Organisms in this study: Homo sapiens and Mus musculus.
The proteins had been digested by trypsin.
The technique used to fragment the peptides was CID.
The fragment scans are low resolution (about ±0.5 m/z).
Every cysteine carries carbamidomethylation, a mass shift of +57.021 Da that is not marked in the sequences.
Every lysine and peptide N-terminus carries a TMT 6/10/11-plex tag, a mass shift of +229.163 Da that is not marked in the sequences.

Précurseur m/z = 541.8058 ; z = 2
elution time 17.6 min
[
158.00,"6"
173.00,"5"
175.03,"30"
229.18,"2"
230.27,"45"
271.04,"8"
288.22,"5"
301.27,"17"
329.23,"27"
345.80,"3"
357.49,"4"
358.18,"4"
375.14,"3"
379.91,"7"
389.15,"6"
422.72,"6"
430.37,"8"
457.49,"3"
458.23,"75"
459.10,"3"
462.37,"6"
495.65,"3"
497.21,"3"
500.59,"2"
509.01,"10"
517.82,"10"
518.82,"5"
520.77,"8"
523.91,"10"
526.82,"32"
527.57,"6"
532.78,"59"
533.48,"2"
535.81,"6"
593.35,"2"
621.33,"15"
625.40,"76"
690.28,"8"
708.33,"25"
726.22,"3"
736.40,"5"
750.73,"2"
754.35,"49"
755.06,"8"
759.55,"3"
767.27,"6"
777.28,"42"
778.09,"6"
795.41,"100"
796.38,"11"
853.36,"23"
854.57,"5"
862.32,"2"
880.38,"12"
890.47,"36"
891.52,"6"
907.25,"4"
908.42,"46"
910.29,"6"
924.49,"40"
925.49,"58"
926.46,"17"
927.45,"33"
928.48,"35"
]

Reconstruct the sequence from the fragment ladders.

The 2+ precursor ion, m/z 541.8058, has neutral mass 1081.597 Da.

From the C-terminus, the y series, with water plus one proton (19.018) as its origin:
y1 175.03: +156.01 = R
y2 288.22: +113.19 = L/I
y3 375.14: +86.92 = S
y4 462.37: +87.23 = S
y5 625.40: +163.03 = Y
y6 754.35: +128.95 = E
What remains between the final y ion and the whole peptide (MH+)? 328.25 = V with the terminal +229.16

b ladder from the N-terminus, baseline proton = 1.007:
b1 329.23: +328.22 = V with the terminal +229.16
b2 458.23: +129.00 = E
b3 621.33: +163.10 = Y
b4 708.33: +87.00 = S
b5 795.41: +87.08 = S
b6 908.42: +113.01 = L/I
Remainder from the last b ion to MH+ minus water: 156.17 = R

Peptide match VEYSSIR; calc. mass 1081.597 Da. The mass differences alone cannot distinguish L from I.

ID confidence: very strong
Interpreted peaks: 175.03: y1 | 288.22: y2 | 375.14: y3 | 462.37: y4 | 625.40: y5 | 754.35: y6 | 329.23: b1 | 458.23: b2 | 621.33: b3 | 708.33: b4 | 795.41: b5 | 908.42: b6 | 158.00: y1-NH3 | 358.18: y3-NH3 | 736.40: y6-H2O | 690.28: b4-H2O | 890.47: b6-H2O | 301.27: a1 | 430.37: a2 | 593.35: a3 | 532.78: p-H2O^2 | 459.10: b2 M+1 | 796.38: b5 M+1 | 891.52: b6-H2O M+1